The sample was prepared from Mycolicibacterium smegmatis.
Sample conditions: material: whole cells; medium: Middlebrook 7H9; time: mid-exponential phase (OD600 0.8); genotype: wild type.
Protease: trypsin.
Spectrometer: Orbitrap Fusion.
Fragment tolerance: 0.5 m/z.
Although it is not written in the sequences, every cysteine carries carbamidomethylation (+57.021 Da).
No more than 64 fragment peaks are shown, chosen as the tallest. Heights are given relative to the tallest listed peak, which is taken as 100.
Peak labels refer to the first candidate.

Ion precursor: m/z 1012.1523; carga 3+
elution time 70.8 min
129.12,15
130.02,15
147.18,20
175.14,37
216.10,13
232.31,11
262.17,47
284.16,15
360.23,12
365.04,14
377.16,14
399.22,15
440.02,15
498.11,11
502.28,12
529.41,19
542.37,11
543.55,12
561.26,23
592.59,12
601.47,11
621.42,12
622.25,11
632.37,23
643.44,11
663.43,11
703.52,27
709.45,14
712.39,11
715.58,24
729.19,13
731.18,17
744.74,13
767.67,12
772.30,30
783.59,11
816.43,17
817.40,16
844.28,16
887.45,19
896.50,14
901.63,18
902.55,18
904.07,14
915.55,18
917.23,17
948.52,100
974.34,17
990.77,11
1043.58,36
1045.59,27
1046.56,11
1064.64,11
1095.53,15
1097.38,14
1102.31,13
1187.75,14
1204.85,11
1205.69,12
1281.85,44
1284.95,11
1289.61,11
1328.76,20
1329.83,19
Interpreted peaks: 147.18 y1, 561.26 y6, 632.37 y7, 816.43 y9, 887.45 y10, 1045.59 y12, 1328.76 y15, 1205.69 y25^2+, 772.30 b7, 129.12 y1-H2O, 399.22 y4-H2O, 915.55 y19-H2O^2+, 1289.61 y27-H2O^2+, 284.16 b3-H2O, 896.50 b9-H2O, 175.14 a2, 1046.56 y12 isotope, 1329.83 y15 isotope
Matches:
1. TTVHSVFAAGDTCTEEPSVASAIAAGSQAAK - 0.99
PTMs: only the fixed ones
Molecular formula: C127H204N36O48S
Monoisotopic mass: 3033.4349 Da
Explained intensity: 30%
Backbone bonds with an ion: 9 of 30
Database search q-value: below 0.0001
Source protein: FAD-dependent pyridine nucleotide-disulfide oxidoreductase (MSMEI_0652, I7FDY6)
Position in protein: 263-293
Order not shown by the fragments: T1-V6, A8-E16, P17-V19, A20-S21, I23-A24, G26-A30